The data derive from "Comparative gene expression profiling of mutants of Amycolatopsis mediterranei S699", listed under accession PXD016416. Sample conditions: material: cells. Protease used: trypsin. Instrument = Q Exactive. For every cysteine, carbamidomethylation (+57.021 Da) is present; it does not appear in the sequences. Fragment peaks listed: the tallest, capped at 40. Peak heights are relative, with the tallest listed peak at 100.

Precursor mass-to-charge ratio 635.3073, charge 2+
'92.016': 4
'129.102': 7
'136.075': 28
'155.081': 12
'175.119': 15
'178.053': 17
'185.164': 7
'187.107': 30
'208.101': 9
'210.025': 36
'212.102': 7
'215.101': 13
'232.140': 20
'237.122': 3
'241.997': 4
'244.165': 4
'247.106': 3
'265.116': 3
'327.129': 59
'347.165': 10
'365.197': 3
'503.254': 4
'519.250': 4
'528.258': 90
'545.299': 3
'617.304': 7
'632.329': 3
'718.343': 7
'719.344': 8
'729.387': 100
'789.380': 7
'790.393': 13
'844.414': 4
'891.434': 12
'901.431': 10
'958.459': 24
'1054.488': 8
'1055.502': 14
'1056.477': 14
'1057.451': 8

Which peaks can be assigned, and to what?
155.081 internal PG; 175.119 y1+; 187.107 a2+; 212.102 internal PGG; 215.101 b2+; 327.129 internal DPGG; 365.197 y7++; 519.250 y11-H2O++; 528.258 y11++; 545.299 y5+; 632.329 y6+; 729.387 y7+; 844.414 y8+; 901.431 y9+; 958.459 y10+; 1055.502 y11+

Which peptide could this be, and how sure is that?
  VDPGGDPSGAIER - confident, 99%
Apparently also in the isolation window: DVYTATNGVDGR, 2+, precursor 634.30. Ions: 232.140 y2+; 347.165 y3+; 503.254 y5+; 718.343 y7+; 789.380 y8+